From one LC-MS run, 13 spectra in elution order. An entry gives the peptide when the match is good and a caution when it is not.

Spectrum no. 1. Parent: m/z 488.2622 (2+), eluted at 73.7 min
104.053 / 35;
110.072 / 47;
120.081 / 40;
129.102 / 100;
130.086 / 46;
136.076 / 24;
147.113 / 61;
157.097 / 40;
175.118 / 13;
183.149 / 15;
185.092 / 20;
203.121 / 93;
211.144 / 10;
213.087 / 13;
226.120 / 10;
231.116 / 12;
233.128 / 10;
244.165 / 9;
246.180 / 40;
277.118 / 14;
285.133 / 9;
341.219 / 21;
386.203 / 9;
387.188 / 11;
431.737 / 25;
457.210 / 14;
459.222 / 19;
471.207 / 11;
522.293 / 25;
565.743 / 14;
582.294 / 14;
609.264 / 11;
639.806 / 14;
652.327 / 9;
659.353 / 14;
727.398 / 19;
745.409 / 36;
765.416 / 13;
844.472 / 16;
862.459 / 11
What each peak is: {"Imm-M": 104.053, "y1-H2O+": 129.102, "y1-NH3+": 130.086, "y1+": 147.113, "a2+": 203.121, "b2+": 231.116, "y3-H2O+": 386.203, "y3-NH3+": 387.188, "y6-H2O+": 727.398, "y6+": 745.409, "y7+": 844.472}
Top candidate: MVS(+27.99)LLQEK
Confidence: fairly confident, 85%
Other possibilities: none

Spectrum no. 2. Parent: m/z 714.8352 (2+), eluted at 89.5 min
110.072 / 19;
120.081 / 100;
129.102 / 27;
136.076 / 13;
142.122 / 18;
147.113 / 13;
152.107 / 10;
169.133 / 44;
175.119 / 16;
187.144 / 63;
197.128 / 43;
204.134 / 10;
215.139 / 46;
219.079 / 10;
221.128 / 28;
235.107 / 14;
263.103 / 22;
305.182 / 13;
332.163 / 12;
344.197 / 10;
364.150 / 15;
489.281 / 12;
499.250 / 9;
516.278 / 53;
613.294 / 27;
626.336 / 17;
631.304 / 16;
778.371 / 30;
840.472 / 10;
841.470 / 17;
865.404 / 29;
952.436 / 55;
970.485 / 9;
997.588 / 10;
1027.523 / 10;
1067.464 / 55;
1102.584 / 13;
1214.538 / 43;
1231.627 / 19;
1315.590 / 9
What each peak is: {"Imm-F": 120.081, "y1-H2O+": 129.102, "y1+": 147.113, "a2+": 187.144, "b2-H2O+": 197.128, "y2+": 204.134, "b2+": 215.139, "int. SF": 235.107, "int. FD": 263.103, "y3+": 305.182, "b3-H2O+": 344.197, "int. TFD": 364.150, "y5-NH3+": 499.250, "y5+": 516.278, "y6-H2O+": 613.294, "y6+": 631.304, "y7+": 778.371, "y8+": 865.404, "y9+": 952.436, "y10+": 1067.464, "y11+": 1214.538, "y12+": 1315.590}
Top candidate: LTFDSSFS(+27.99)PNTGK
Confidence: fairly confident, 90%
Other possibilities: none

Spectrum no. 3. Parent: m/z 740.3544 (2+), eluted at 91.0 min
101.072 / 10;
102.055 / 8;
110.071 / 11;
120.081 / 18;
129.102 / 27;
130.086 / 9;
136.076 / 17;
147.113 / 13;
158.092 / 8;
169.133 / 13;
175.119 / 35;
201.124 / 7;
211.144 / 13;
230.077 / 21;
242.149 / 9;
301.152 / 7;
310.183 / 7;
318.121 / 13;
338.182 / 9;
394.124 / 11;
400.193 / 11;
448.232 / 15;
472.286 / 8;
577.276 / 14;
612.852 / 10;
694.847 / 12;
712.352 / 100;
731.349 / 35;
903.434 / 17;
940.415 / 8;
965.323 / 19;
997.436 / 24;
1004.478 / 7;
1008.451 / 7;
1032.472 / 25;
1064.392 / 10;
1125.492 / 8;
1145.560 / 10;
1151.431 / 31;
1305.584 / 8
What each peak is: {"Imm-Q": 101.072, "Imm-E": 102.055, "Imm-F": 120.081, "y1-NH3+": 158.092, "y1+": 175.119, "y2-NH3+": 318.121, "b3-NH3+": 338.182, "y3+": 448.232, "y4+": 577.276, "precursor-H2O++": 731.349, "b8+": 903.434, "y7+": 940.415, "y8+": 997.436, "a9+": 1004.478, "b9+": 1032.472, "y9+": 1125.492, "b10+": 1145.560, "b11+": 1305.584}
Top candidate: (+27.99)-RGLQGSFEELC(+57.02)R
Confidence: leaning, 75%
Other possibilities: none

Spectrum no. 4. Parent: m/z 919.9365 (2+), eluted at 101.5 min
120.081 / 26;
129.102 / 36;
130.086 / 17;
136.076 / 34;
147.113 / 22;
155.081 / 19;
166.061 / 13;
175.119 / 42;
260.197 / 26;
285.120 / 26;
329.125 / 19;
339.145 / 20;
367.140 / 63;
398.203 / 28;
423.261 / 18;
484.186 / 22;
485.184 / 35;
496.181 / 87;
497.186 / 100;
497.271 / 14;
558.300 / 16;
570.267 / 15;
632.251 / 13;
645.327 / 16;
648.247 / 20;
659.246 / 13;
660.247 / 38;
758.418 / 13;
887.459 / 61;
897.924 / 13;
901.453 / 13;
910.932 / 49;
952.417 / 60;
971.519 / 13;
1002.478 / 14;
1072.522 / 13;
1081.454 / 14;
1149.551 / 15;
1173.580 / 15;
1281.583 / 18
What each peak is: {"Imm-F": 120.081, "y1+": 175.119, "y5+": 558.300, "y6+": 645.327, "y7+": 758.418, "y8+": 887.459, "precursor-H2O++": 910.932, "b8+": 952.417, "y9+": 1002.478, "b9+": 1081.454, "y10+": 1149.551, "b11+": 1281.583}
Top candidate: (+27.99)-AFTGREFDELSPSAQR
Confidence: doubtful, 25%
Other possibilities: AFT(+27.99)GREFDELSPSAQR, doubtful, 10%
These differ only in where the modification sits.

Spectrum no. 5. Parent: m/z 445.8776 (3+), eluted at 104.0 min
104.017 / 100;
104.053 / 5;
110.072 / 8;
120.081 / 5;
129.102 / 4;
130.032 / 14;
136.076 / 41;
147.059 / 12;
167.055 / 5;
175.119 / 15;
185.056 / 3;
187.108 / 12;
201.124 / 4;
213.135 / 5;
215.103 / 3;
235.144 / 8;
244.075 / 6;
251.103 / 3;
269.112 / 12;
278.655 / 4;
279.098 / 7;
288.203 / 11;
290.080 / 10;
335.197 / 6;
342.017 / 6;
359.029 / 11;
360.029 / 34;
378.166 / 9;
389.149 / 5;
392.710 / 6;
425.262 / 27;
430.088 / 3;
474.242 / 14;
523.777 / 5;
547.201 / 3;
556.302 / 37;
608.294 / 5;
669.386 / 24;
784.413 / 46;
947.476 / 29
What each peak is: no ion series assigned
Top candidate: no peptide assigned

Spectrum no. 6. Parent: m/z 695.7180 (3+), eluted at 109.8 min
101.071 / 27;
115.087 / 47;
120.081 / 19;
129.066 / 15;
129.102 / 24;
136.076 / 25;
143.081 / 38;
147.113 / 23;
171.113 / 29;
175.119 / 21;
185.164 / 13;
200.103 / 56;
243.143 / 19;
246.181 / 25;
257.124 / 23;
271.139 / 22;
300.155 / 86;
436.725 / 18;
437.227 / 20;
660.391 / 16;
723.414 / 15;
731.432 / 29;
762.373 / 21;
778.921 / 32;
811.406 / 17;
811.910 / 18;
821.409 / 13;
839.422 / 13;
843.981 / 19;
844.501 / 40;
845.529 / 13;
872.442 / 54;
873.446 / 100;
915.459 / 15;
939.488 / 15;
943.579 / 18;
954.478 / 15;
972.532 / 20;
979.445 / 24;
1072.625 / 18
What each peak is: {"Imm-Q": 101.071, "a2+": 115.087, "y1-H2O+": 129.102, "b2+": 143.081, "y1+": 147.113, "b3+": 200.103, "a4+": 243.143, "y2+": 246.181, "int. GAQ": 257.124, "b4+": 271.139, "y6+": 660.391, "y13++": 723.414, "y7+": 731.432, "y14-NH3++": 778.921, "y15++": 843.981, "y9+": 943.579, "y10+": 1072.625}
Top candidate: AAGAQIQGMK(+57.02)EVLASDLVVK
Confidence: leaning, 65%
Other possibilities: AAGAQIQGM(+57.02)KEVLASDLVVK, doubtful, 5%
These differ only in where the modification sits.

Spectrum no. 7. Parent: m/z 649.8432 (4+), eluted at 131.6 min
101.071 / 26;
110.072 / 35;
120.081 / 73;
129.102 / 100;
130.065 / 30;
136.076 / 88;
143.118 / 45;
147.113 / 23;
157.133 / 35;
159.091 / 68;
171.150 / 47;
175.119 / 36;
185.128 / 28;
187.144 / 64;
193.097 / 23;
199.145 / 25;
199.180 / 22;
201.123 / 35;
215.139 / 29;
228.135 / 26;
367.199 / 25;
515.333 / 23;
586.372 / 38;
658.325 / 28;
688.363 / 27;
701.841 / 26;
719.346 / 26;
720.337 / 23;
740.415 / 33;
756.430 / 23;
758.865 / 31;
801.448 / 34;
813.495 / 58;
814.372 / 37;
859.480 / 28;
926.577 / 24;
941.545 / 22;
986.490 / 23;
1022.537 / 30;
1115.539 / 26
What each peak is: {"Imm-Q": 101.071, "a2+": 171.150, "y1+": 175.119, "b2+": 199.145, "y11++": 658.325, "y12++": 701.841, "b7+": 740.415, "y13++": 758.865, "y14-NH3++": 814.372, "y8+": 986.490, "y9+": 1115.539}
Top candidate: VVELLADIVQNSSLED(-18.01)SQIEKER
Confidence: doubtful, 20%
Other possibilities: VVELLADIVQNSSLEDS(-18.01)QIEKER, doubtful, 10%; VVELLADIVQNSSLEDSQIE(-18.01)KER, doubtful, 5%; VVELLADIVQNSSLEDSQIEKE(-18.01)R, doubtful, 5%
These differ only in where the modification sits.

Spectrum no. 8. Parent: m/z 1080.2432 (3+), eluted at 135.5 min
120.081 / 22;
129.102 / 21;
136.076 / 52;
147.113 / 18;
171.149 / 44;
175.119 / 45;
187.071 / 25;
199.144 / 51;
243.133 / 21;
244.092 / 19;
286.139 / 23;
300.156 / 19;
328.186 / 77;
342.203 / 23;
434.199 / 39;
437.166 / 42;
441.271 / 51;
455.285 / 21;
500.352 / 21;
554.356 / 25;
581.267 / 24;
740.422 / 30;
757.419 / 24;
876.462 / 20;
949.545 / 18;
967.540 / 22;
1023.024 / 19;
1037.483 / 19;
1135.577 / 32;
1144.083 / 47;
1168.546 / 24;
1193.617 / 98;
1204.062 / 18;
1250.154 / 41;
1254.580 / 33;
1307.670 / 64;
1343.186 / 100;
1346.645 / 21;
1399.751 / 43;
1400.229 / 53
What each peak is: {"a2+": 171.149, "y1+": 175.119, "int. AD": 187.071, "b2+": 199.144, "int. EL": 243.133, "int. S(+27.99)Q": 244.092, "int. LAD": 300.156, "b3+": 328.186, "int. VEL": 342.203, "b4+": 441.271, "int. VELL": 455.285, "y4+": 500.352, "b5+": 554.356, "b7+": 740.422, "y12++": 757.419, "y17++": 1023.024, "y19-NH3++": 1135.577, "y19++": 1144.083, "y20++": 1193.617, "y21++": 1250.154, "y22++": 1307.670, "y23++": 1343.186}
Top candidate: VVELLADIVQNSSLEDS(+27.99)QIEKERDVILR
Confidence: doubtful, 20%
Other possibilities: VVELLADIVQNSSLEDSQIEK(+27.99)ERDVILR, doubtful, 10%
These differ only in where the modification sits.

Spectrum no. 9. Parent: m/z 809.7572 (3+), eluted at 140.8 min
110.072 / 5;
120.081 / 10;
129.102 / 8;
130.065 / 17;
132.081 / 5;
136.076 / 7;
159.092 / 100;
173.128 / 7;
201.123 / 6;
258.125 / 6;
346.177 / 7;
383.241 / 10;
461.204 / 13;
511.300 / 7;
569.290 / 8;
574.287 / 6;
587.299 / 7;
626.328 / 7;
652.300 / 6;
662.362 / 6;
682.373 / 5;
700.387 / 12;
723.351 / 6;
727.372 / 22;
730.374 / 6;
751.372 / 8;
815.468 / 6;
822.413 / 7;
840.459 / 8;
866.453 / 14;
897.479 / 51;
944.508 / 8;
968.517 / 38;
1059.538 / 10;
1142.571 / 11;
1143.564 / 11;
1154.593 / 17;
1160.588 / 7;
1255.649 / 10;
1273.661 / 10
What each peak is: {"Imm-H": 110.072, "Imm-F": 120.081, "y1-H2O+": 129.102, "Imm-W": 159.092, "int. WA": 258.125, "b3+": 346.177, "y3+": 383.241, "b4+": 461.204, "y4+": 511.300, "y10-NH3++": 569.290, "b5+": 574.287, "y5+": 626.328, "y6+": 727.372, "b12++": 730.374, "b7+": 815.468, "y7+": 840.459, "y8+": 897.479, "b8+": 944.508, "y9+": 968.517, "b9+": 1059.538, "b10-H2O+": 1142.571, "b10-NH3+": 1143.564, "y10+": 1154.593, "b10+": 1160.588, "b11-H2O+": 1255.649, "b11+": 1273.661}
Top candidate: (+27.99)-FGLDLKLEDTLWAGLTDQHVK
Confidence: fairly confident, 85%
Other possibilities: none

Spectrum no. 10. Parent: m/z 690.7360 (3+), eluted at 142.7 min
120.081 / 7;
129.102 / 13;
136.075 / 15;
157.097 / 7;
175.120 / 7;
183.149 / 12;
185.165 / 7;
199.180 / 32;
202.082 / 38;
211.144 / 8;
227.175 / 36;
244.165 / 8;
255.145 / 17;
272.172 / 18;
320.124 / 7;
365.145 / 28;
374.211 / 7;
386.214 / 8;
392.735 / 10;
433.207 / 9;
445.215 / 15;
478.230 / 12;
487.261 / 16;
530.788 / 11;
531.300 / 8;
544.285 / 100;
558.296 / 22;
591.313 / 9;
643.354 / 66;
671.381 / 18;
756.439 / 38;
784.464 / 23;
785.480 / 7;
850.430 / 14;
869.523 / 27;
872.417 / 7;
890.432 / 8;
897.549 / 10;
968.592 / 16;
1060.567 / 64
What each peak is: {"y1-H2O+": 129.102, "y3-H2O++": 157.097, "a2+": 199.180, "b2+": 227.175, "y2+": 244.165, "int. LM(+15.99)L": 374.211, "int. LTW(+31.99)": 433.207, "int. PSLM(+15.99)": 445.215, "y9++": 530.788, "int. PSLM(+15.99)L": 558.296, "int. PSLM(+15.99)LL": 671.381, "b7+": 784.464, "y7+": 850.430, "b8+": 897.549, "y9+": 1060.567}
Top candidate: IILPSLM(+15.99)LLPLTW(+31.99)LSSPK
Confidence: doubtful, 35%
Other possibilities: none

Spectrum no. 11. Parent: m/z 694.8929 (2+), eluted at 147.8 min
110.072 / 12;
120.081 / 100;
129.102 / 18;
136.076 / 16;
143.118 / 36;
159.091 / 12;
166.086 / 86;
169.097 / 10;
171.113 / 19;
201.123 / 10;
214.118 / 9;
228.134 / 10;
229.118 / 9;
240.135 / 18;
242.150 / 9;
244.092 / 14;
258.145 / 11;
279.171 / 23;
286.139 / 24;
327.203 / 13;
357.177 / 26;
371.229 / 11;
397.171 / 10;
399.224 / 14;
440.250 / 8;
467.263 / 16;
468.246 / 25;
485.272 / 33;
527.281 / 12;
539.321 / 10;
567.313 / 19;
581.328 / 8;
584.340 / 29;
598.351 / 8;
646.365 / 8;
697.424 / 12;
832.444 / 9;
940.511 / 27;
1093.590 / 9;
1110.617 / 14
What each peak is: {"Imm-F": 120.081, "int. LG-CO": 143.118, "y1+": 166.086, "b2-H2O+": 169.097, "int. LG": 171.113, "int. DL-CO": 201.123, "int. NV": 214.118, "int. LN": 228.134, "int. DL": 229.118, "b3-H2O+": 240.135, "int. LQ": 242.150, "int. QD": 244.092, "b3+": 258.145, "y2+": 279.171, "int. DLG": 286.139, "int. LNV": 327.203, "int. LQD": 357.177, "b4+": 371.229, "int. DLGL": 399.224, "b5-H2O+": 467.263, "b5-NH3+": 468.246, "b5+": 485.272, "b6-NH3+": 567.313, "b6+": 584.340, "b7+": 697.424, "b9+": 940.511, "b11-NH3+": 1093.590, "b11+": 1110.617}
Top candidate: VSALNVLQDLGLF
Confidence: confident, 99%
Other possibilities: none

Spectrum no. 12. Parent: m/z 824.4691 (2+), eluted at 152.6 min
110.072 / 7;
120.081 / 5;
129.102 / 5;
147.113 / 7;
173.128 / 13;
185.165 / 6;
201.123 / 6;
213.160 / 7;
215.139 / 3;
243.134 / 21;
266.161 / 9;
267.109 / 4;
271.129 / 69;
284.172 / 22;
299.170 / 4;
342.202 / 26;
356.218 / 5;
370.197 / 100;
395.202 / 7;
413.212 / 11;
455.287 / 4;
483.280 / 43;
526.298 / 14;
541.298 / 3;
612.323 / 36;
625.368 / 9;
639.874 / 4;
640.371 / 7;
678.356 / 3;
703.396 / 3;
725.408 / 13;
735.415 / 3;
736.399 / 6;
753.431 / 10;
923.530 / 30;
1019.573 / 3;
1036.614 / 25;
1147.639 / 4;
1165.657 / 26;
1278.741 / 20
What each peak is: {"Imm-H": 110.072, "y1-H2O+": 129.102, "y1+": 147.113, "int. IV-CO": 185.165, "int. IV": 213.160, "a2+": 243.134, "y2-H2O+": 266.161, "int. EH": 267.109, "b2+": 271.129, "y2+": 284.172, "int. VAQ": 299.170, "a3+": 342.202, "int. LEL": 356.218, "b3+": 370.197, "y3-H2O+": 395.202, "y3+": 413.212, "a4+": 455.287, "b4+": 483.280, "y4+": 526.298, "b5+": 612.323, "y5+": 625.368, "y11++": 639.874, "b6+": 725.408, "y6-H2O+": 735.415, "y6-NH3+": 736.399, "y6+": 753.431, "y8+": 923.530, "y9+": 1036.614, "y10-H2O+": 1147.639, "y10+": 1165.657, "y11+": 1278.741}
Top candidate: (+27.99)-EIVLELVAQVLEHK
Confidence: fairly confident, 90%
Other possibilities: none

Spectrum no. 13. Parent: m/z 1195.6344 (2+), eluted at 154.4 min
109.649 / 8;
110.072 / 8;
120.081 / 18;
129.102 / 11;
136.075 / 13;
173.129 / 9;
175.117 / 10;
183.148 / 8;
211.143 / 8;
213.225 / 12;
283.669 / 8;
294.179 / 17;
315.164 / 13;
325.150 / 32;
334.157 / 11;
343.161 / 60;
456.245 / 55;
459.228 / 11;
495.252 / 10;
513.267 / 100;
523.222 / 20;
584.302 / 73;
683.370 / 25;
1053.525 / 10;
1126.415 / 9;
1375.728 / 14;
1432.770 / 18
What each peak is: {"Imm-F": 120.081, "y1-H2O+": 129.102, "Imm-Y": 136.075, "int. PL-CO": 183.148, "int. PL": 211.143, "y2+": 294.179, "a3+": 315.164, "b3-H2O+": 325.150, "int. FW": 334.157, "b3+": 343.161, "b4+": 456.245, "b5-H2O+": 495.252, "b5+": 513.267, "b6+": 584.302, "b7+": 683.370, "y10+": 1375.728, "y11+": 1432.770}
Top candidate: (+27.99)-NSLLGAVAGFGPLIFWYYVFK
Confidence: tentative, 40%
Other possibilities: none

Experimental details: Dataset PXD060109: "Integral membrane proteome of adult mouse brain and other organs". The sample was sourced from Mus musculus. Recorded for this sample: genotype: wild type; material: heart; extract: integral membrane fraction (carbonate-extracted); time: adult. Enzymatic digestion was performed using trypsin.